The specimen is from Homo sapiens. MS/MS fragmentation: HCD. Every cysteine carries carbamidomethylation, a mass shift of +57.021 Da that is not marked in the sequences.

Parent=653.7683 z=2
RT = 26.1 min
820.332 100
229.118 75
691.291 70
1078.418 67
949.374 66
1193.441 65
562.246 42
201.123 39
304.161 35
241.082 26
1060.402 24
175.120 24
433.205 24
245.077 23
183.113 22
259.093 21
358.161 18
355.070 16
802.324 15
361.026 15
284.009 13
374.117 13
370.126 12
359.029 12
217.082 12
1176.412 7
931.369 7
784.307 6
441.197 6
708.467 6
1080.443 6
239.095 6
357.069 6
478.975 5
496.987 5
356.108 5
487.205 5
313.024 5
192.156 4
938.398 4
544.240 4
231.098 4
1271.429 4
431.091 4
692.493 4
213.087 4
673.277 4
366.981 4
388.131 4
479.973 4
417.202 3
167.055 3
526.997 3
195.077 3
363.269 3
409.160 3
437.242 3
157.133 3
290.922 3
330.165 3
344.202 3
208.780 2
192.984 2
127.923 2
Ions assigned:
175.120	y1
201.123	a2
217.082	internal DE-28
229.118	b2
231.098	internal EE-28
241.082	internal EE-18
245.077	internal DE
259.093	internal EE
304.161	y2
330.165	a3
356.108	internal DEE-18
358.161	b3
374.117	internal DEE
433.205	y3
487.205	b4
544.240	y4-18
562.246	y4
673.277	y5-18
691.291	y5
802.324	y6-18
820.332	y6
931.369	y7-18
949.374	y7
1060.402	y8-18
1078.418	y8
1176.412	y9-17
1193.441	y9
Assignment: LDEEEEEEER
Match probability: 0.99
Mods: none
Formula: C51H79N13O27
Error: +0.9 ppm
Share of listed intensity explained: 79%
Source protein: EF-hand calcium-binding domain-containing protein 4A (CRACR2B, Q8N4Y2)
Species: Homo sapiens
Neutral mass: 1305.522 Da